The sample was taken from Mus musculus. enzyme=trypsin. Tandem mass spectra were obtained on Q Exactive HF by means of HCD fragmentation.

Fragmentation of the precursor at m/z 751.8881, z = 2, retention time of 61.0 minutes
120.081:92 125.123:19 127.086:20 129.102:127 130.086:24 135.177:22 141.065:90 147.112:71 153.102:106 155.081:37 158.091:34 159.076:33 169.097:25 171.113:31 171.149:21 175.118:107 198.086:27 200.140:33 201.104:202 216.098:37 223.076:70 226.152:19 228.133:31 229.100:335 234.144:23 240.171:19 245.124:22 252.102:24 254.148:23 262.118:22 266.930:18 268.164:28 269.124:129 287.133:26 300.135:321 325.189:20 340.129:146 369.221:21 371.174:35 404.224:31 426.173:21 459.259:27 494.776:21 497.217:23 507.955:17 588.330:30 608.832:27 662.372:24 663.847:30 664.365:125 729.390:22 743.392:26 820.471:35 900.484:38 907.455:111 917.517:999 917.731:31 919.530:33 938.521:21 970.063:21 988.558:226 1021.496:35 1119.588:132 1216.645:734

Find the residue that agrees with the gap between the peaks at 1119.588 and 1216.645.
The spacing comes out at 97.057. That corresponds to proline (P), residue mass 97.053.

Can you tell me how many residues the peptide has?
14 residues.

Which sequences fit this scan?
ASQPMAPGVFLTQR
Posterior probability: 99%

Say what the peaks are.
imm F	120.081
internal PG-CO	127.086
b2-H2O	141.065
internal PG	155.081
y1-NH3	158.091
b2	159.076
internal AP	169.097
y1	175.118
internal SQ-H2O	198.086
internal PM-CO	201.104
internal SQ	216.098
internal PM	229.100
internal PGV	254.148
b3-H2O	269.124
b3	287.133
internal PMA	300.135
y3	404.224
y8²⁺	459.259
y9²⁺	494.776
b5-H2O	497.217
y11²⁺	608.832
y12-H2O²⁺	663.847
y5	664.365
parent-NH3²⁺	743.392
y7	820.471
y8-NH3	900.484
y8	917.517
y9	988.558
y10	1119.588
y11	1216.645